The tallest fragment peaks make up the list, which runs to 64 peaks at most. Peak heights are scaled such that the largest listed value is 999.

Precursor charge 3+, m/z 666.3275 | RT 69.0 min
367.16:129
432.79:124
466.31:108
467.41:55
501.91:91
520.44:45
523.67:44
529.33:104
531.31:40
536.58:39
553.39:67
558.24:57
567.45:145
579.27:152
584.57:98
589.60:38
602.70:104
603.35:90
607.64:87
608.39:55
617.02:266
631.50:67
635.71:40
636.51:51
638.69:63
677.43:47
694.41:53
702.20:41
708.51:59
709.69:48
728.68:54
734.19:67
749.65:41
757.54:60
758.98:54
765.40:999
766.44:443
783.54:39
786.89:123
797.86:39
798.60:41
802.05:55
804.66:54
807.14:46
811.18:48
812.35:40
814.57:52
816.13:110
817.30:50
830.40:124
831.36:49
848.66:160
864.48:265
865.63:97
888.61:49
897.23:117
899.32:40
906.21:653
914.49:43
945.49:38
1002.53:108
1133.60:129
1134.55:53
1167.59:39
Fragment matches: {"765.40": "y7+", "906.21": "y16++", "617.02": "b11++", "864.48": "y8+", "848.66": "y15++", "579.27": "y5+", "567.45": "b10++", "1133.60": "b10+", "367.16": "y3+", "432.79": "y8++", "830.40": "b7+", "897.23": "b16++ or y16-H2O++", "816.13": "b15++", "1002.53": "b9+", "466.31": "y4+", "584.57": "y11++", "865.63": "y8+ M+1", "501.91": "b9++", "708.51": "y6+", "1134.55": "b10+ M+1", "831.36": "b7+ M+1", "677.43": "y12++", "531.31": "b5+", "1167.59": "y11+", "797.86": "y14++", "945.49": "b8+"}
Proposed sequence: DADTKIWN[Deamidated]GMVGELVYGK
Certainty: near certain, 98%
Other candidates: -
PTMs: deamidation on N8; Elemental formula: C89H137N21O29S; Monoisotopic mass: 1995.9612 Da; Explained intensity: 62%; Bond coverage: 14 of 17

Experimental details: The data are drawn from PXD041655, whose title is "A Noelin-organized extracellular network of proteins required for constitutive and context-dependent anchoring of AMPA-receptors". The study covers Mus musculus and Rattus norvegicus. Conditions of this sample: method: Orbitrap Elite, nanoLC-MS/MS, CID top-10, positive; genotype: Noelin-1/2/3 triple knockout; treatment: affinity purification with anti-GluA1-4 antibody mix. The proteins underwent trypsin digestion. These are CID spectra. Fragment m/z values are accurate only to about 0.5.